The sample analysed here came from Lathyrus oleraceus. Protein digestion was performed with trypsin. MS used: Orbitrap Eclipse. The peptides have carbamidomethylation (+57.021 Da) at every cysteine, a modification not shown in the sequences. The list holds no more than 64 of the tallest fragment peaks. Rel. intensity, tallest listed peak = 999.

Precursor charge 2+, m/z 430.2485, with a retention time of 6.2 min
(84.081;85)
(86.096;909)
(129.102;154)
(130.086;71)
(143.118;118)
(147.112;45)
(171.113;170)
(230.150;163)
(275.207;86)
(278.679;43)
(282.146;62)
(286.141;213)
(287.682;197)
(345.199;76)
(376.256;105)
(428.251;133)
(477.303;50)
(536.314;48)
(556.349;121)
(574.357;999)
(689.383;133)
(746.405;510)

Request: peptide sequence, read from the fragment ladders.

Precursor neutral mass is 858.482 Da (m/z 430.2485, charge state 2+).

y ladder, read from the C-terminal end, beginning with water plus a proton (19.018):
y1 147.112: +128.094 = K
y2 275.207: +128.095 = K
y3 376.256: +101.049 = T
y4 477.303: +101.047 = T
y5 574.357: +97.054 = P
y6 689.383: +115.026 = D
y7 746.405: +57.022 = G
Subtract the last y ion from the whole peptide (MH+): 113.08 = L/I

We read the b series from the N-terminus, starting from a proton (1.007):
b2 171.113: +170.106 = a gap that could be A + V, or G + L/I
b3 286.141: +115.028 = D

The peptide matched here is LGDPTTKK; its mass is calculated as 858.481 Da. Telling L from I takes more than these masses.

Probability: 99%
Annotation: 147.112 y1, 275.207 y2, 376.256 y3, 477.303 y4, 574.357 y5, 287.682 y5²⁺, 689.383 y6, 345.199 y6²⁺, 746.405 y7, 171.113 b2, 286.141 b3, 129.102 y1-H2O, 130.086 y1-NH3, 230.150 y4-H2O²⁺, 556.349 y5-H2O, 278.679 y5-H2O²⁺, 143.118 a2, 428.251 int. PTTK, 84.081 imm. K-NH3, 86.096 imm. L/I